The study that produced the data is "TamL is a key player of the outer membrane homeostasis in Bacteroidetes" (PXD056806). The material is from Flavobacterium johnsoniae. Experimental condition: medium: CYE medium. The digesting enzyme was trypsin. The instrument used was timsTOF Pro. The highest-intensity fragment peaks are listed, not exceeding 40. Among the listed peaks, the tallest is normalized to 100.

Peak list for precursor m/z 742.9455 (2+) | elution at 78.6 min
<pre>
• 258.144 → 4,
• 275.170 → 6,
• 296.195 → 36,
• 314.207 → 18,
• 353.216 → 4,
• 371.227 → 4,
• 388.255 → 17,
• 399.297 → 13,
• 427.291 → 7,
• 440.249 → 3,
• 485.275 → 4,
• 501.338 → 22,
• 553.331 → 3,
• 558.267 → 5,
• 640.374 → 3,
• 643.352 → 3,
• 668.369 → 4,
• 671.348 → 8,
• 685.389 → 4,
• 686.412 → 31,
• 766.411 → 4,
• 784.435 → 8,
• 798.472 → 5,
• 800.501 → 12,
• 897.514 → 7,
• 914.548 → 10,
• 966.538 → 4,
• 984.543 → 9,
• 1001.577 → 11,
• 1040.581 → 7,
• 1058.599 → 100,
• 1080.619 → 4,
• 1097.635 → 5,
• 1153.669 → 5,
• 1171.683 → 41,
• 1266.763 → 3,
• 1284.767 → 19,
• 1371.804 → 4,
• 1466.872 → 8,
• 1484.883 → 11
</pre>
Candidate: ISLIGSNLWIIQK
How sure: very strong, 99%
Precursor mass error: +0.1 ppm
Matched intensity: 89%
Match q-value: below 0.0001
Protein match: SusC-like TonB-dependent receptor (Fjoh_0403, A5FMY7)
Species: Flavobacterium johnsoniae
Interpreted peaks: 1058.599 = y9, 1171.683 = y10, 296.195 = b3-H2O, 686.412 = y12(2+), 501.338 = y4, 1284.767 = y11, 314.207 = b3, 388.255 = y3, 399.297 = a4, 800.501 = y6, 1484.883 = precursor, 1001.577 = y8, 914.548 = y7, 984.543 = b9, 1040.581 = y9-H2O, 427.291 = b4, 897.514 = y7-NH3, 275.170 = y2, 1097.635 = b10, 798.472 = b8, 1153.669 = y10-H2O, 668.369 = b7-NH3, 371.227 = y3-NH3, 966.538 = b9-H2O, 1371.804 = y12, 258.144 = y2-NH3, 1080.619 = b10-NH3, 685.389 = b7, 553.331 = b6-H2O, 1266.763 = y11-H2O